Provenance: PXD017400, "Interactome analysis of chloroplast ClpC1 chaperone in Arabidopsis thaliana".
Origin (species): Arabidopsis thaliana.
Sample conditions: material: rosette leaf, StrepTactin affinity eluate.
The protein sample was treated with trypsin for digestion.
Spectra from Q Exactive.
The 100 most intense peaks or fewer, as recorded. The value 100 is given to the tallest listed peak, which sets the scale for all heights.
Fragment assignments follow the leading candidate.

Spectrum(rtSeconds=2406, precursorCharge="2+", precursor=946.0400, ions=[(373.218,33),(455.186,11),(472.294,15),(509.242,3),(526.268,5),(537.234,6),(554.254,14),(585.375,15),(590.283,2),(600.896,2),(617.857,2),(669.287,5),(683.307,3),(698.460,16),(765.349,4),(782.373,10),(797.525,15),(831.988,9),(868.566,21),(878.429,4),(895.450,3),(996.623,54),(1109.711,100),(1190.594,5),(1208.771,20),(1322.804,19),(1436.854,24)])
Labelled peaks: 373.218 -> y3 +PTR; 472.294 -> y4 +V; 585.375 -> y5 +L; 698.460 -> y6 +I; 797.525 -> y7 +V; 868.566 -> y8 +A; 996.623 -> y9 +Q; 1109.711 -> y10 +I; 1208.771 -> y11 +V; 1322.804 -> y12 +N; 1436.854 -> y13 +N; 831.988 -> y15++ +PE; 683.307 -> b6; 782.373 -> b7 +V; 895.450 -> b8 +I; 765.349 -> b7-NH3; 878.429 -> b8-NH3
Peptide call: IDPENNVIQAVILVPTR (confidence 99%)
Modifications: none | Formula: C84H143N23O26 | Theoretical neutral mass: 1890.0575 Da | Precursor error: +4.2 ppm | Bond coverage: 12 of 16